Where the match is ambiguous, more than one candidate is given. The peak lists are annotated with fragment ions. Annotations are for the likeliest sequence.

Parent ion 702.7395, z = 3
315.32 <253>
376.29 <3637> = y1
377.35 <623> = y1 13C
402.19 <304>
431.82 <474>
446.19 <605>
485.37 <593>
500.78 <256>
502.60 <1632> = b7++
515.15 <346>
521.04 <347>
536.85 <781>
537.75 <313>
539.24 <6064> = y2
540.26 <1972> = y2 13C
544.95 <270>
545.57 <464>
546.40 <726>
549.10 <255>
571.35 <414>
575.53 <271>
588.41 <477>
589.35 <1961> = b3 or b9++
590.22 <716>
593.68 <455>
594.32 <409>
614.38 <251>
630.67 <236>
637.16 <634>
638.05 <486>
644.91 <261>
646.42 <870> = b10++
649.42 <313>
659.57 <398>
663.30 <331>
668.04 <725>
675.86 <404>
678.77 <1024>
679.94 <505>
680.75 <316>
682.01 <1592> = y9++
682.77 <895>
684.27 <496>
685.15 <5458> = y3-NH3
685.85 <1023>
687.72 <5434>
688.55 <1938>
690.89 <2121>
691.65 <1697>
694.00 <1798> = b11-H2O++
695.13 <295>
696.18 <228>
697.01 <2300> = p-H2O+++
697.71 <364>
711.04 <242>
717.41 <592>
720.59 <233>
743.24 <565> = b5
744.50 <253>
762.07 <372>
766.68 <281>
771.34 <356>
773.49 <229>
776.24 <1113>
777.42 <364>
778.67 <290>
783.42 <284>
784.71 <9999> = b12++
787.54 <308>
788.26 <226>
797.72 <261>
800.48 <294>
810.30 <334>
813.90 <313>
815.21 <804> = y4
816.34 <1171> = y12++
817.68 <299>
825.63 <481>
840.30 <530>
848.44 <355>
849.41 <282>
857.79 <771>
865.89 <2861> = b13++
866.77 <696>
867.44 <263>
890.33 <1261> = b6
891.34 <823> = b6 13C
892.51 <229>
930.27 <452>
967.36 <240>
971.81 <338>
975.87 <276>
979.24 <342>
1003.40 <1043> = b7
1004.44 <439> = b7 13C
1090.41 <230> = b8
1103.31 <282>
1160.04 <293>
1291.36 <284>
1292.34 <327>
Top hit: (tmt)-VFLPGFLSSNLYYK(tmt)
Confidence in the match: confident, 99%
Also possible: none
Mods: a TMT 6/10/11-plex tag on the N-terminus and a TMT 6/10/11-plex tag on K14; Bonds covered: 8 of 13; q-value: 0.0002; Taxon: Mus musculus

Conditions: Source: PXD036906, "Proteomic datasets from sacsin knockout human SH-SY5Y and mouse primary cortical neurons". Derived from Mus musculus. The sample was digested using trypsin. Dissociation method: CID. Fragment m/z values are accurate only to about 0.5.